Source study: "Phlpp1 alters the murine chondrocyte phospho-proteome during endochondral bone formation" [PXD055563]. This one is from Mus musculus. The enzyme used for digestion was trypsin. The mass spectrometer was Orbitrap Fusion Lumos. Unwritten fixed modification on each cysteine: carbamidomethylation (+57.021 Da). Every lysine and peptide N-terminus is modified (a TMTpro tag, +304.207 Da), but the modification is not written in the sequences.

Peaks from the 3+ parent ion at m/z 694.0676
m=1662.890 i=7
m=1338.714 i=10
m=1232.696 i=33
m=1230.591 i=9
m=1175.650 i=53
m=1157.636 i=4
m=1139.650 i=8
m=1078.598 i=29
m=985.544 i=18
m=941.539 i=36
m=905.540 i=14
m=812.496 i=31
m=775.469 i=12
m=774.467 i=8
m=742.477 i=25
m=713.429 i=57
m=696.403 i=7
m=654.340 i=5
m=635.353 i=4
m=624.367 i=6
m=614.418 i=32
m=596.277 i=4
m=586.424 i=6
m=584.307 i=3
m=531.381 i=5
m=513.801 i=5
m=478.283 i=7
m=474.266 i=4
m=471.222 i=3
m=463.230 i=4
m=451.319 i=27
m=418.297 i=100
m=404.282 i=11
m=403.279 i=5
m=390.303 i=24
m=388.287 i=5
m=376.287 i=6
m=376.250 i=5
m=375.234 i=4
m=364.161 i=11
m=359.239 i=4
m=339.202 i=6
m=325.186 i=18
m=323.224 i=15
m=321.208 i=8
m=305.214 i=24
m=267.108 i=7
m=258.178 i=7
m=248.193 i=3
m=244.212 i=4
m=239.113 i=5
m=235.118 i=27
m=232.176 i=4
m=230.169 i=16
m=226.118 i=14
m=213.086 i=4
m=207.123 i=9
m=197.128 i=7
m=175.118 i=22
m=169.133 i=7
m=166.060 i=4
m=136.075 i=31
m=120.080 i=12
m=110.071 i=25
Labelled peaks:
y1	175.118
y3	375.234
y6	713.429
y7	812.496
y8	941.539
y9	1078.598
y10	1175.650
y11	1338.714
y14	1662.890
b1	418.297
b3	614.418
b4	742.477
b5	905.540
b7	1139.650
y6-NH3	696.403
y10-H2O	1157.636
a1	390.303
a3	586.424
int(PV-CO)	169.133
int(PV)	197.128
int(PH-CO)	207.123
int(PQ)	226.118
int(PH)	235.118
int(HE-CO)	239.113
int(HE)	267.108
int(PVQ)	325.186
int(PQI)	339.202
int(PHE)	364.161
int(PHEV)	463.230
H immonium	110.071
Y immonium	136.075
whole tag	305.214
Rank 1: IPVQYPHEVPQISIR
Match confidence: 0.99
Mods: only the fixed ones
Calculated mass: 2079.1801 Da
Mass error: +0.4 ppm
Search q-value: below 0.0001
Protein match: E3 ubiquitin-protein ligase RNF25 (Rnf25, Q9QZR0)
Protein positions: 69-83
Taxon: Mus musculus
Neutral mass: 2079.181 Da
Order not shown by the fragments: P2-V3, P10-I12, S13-I14